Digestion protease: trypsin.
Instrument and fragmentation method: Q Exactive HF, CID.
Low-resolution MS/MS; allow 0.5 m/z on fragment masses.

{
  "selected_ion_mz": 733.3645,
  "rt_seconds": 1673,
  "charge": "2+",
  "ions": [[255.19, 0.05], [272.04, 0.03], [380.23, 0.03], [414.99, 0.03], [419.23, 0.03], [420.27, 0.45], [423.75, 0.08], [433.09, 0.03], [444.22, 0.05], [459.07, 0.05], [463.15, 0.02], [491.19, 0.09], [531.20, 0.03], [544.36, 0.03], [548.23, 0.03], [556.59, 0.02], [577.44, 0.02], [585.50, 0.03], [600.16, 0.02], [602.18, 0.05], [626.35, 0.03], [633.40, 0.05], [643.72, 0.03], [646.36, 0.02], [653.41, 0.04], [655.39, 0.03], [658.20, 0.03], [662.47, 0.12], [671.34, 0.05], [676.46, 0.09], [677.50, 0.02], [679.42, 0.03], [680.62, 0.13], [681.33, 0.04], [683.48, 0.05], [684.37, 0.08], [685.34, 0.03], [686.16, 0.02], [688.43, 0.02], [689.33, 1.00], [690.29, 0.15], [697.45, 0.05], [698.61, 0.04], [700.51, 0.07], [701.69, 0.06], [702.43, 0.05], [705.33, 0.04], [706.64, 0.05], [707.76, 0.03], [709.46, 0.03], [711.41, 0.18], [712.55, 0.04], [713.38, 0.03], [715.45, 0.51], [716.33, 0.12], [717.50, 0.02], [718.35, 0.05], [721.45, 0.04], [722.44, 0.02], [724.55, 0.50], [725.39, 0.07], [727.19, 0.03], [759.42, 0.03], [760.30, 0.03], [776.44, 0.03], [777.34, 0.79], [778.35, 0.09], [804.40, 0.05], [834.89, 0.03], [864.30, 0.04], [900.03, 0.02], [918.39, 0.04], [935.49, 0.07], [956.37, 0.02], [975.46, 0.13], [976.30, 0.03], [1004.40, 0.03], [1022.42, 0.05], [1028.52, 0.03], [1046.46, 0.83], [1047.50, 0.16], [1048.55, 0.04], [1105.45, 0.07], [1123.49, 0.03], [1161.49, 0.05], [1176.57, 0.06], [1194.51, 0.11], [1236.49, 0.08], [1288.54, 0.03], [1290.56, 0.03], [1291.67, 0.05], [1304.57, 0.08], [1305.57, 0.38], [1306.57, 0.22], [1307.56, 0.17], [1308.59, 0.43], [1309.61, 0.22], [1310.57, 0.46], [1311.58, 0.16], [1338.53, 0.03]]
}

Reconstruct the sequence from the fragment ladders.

A neutral mass of 1464.714 Da follows from the precursor at m/z 733.3645 with charge 2+.

y series, reading in from the C-terminus, initial value water plus a proton (19.018):
y? 444.22: +425.20 = a gap, not read here
y? 689.33: +245.11 = possibly M + N (order not shown)
y? 804.40: +115.07 = D
y? 975.46: +171.06 = possibly G + N (order not shown)
y? 1046.46: +71.00 = A
Last y ion to MH+: 419.26 = D with the terminal +304.21

b-ion series, N-terminus onward, starting at 1.007 (a proton):
b1 420.27: +419.26 = D with the terminal +304.21
b2 491.19: +70.92 = A
b3 548.23: +57.04 = G
b4 662.47: +114.24 = N
b5 777.34: +114.87 = D
b6 864.30: +86.96 = S
b7 935.49: +71.19 = A
b8 1022.42: +86.93 = S
b9 1123.49: +101.07 = T
b10 1194.51: +71.02 = A
b11 1291.67: +97.16 = P
(MH+ - H2O) less the final b ion: 156.04 = R

The match is [TMTpro]-DAGNDSASTAPR (calculated mass 1464.713 Da).

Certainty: almost certain
Marked peaks: y4 444.22 | y7 +SAS 689.33 | y8 +D 804.40 | y10 +GN 975.46 | y11 +A 1046.46 | b1 +[TMTpro]-D 420.27 | b2 +A 491.19 | b3 +G 548.23 | b4 +N 662.47 | b5 +D 777.34 | b6 +S 864.30 | b7 +A 935.49 | b8 +S 1022.42 | b9 +T 1123.49 | b10 +A 1194.51 | b11 +P 1291.67 | y2-17 255.19 | y7-18 671.34 | y11-18 1028.52 | b5-18 759.42 | b8-18 1004.40 | b9-18 1105.45 | b10-18 1176.57 | parent-18(2+) 724.55 | y7+i 690.29 | b5+i 778.35 | y10+i 976.30 | y11+i 1047.50